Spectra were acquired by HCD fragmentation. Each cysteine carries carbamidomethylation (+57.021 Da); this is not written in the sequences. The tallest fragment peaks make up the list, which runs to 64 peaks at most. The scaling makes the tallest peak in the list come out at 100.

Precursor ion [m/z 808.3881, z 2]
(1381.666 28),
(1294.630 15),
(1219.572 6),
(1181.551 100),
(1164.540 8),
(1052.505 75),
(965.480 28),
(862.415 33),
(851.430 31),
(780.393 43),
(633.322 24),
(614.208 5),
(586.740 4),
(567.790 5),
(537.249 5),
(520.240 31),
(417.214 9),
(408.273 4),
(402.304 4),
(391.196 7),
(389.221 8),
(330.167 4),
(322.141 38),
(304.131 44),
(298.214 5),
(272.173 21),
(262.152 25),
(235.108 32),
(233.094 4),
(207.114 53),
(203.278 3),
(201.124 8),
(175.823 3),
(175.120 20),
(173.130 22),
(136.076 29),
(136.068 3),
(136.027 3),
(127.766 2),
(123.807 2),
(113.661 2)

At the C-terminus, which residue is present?
Arginine, R.

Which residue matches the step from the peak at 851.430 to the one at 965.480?
The interval measures 114.050 and matches asparagine (N), residue mass 114.043.

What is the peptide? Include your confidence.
{"AYSIESNAFIEESR": 0.99}

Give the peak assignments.
175.120 y1+
262.152 y2+
391.196 y3+
520.240 y4+
633.322 y5+
780.393 y6+
851.430 y7+
965.480 y8+
1052.505 y9+
1181.551 y10+
1294.630 y11+
1381.666 y12+
235.108 b2+
322.141 b3+
304.131 b3-H2O+
417.214 b4-H2O+
207.114 a2+
173.130 int SI-CO
201.124 int SI
330.167 int SIE
136.076 imm. Y

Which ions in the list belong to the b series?
b2 and b3.

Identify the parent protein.
Protein Smaug homolog 2 (SAMD4B, Q5PRF9), residues 110 to 123.

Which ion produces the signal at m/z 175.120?
That peak, m/z 175.120, is y1+: the last residue (R), charge 1+.

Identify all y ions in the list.
y1, y2, y3, y4, y5, y6, y7, y8, y9, y10, y11 and y12.